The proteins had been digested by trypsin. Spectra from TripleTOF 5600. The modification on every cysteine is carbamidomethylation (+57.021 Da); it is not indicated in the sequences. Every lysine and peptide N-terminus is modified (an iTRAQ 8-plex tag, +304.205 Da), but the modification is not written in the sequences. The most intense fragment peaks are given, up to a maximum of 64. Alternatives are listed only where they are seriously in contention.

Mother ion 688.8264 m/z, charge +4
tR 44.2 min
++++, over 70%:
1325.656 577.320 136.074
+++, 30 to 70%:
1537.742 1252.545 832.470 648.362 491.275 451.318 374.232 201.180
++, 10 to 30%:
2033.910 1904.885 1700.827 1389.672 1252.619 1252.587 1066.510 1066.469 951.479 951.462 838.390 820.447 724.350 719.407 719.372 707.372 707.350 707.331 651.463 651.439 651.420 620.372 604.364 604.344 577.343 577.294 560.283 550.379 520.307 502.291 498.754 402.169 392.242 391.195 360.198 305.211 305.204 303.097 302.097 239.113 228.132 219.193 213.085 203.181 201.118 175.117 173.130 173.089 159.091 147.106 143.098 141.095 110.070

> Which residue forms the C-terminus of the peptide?
R, arginine.

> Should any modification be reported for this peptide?
Negative.

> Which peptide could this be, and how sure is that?
SQGAAEADDLTHWDINFWSER (99%)

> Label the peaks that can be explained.
577.320 is b3, 648.362 is b4, 175.117 is y1, 110.070 is immonium H, 1066.510 is y8, 392.242 is b1, 159.091 is immonium W, 1252.587 is y9, 707.331 is y5-NH3, 838.390 is y6, 502.291 is b2-H2O, 391.195 is y3, 719.407 is b5, 951.462 is y7, 620.372 is a4, 1904.885 is y15, 724.350 is y5, 2033.910 is y16, 520.307 is b2

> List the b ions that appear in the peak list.
b1, b2, b3, b4 and b5.